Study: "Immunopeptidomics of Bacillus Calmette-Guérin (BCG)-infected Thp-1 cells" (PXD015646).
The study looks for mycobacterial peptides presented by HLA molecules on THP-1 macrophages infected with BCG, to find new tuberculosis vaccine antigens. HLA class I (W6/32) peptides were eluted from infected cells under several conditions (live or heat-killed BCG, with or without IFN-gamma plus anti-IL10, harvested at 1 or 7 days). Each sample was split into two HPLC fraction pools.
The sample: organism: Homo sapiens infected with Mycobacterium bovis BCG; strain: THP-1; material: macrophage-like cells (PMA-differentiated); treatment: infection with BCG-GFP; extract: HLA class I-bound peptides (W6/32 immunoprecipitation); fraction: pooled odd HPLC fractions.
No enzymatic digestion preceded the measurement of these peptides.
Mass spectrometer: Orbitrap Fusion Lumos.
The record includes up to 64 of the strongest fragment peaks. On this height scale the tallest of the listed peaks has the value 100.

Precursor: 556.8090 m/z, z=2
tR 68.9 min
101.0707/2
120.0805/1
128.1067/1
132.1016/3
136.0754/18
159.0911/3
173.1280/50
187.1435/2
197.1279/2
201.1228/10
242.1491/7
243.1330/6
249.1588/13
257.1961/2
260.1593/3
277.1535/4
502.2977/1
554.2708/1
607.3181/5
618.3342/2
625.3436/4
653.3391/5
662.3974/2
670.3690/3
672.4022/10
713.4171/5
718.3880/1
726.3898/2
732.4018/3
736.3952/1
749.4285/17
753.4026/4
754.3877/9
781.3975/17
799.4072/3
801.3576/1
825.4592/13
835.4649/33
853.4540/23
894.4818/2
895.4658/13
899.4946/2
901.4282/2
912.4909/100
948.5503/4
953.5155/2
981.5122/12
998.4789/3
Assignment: SIYSRFVQL
Probability: 99%
Not ruled out: none
PTMs: none | Elemental formula: C52H81N13O14 | Theoretical neutral mass: 1111.6026 Da | Mass error: +0.8 ppm | Intensity explained: 70% | Bonds covered: 7 of 8 | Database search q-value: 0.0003 | Source protein: Polyphosphoinositide phosphatase (FIG4, Q92562) | Residues whose order the peaks leave open: S1-I2
Identified fragments: 132.10 [y1], 260.16 [y2], 662.40 [y5], 749.43 [y6], 912.49 [y7], 201.12 [b2], 607.32 [b5], 754.39 [b6], 853.45 [b7], 981.51 [b8], 242.15 [y2-H2O], 243.13 [y2-NH3], 732.40 [y6-NH3], 894.48 [y7-H2O], 895.47 [y7-NH3], 173.13 [a2], 726.39 [a6], 825.46 [a7], 953.52 [a8], 554.27 [internal YSRF], 101.07 [imm(Q)], 120.08 [imm(F)], 136.08 [imm(Y)]
Further peaks fit a co-eluting peptide: YLYGIRVEV (2+, m/z 556.31): 277.15 [b2], 502.30 [y4], 672.40 [y6], 835.46 [y7], 948.55 [y8]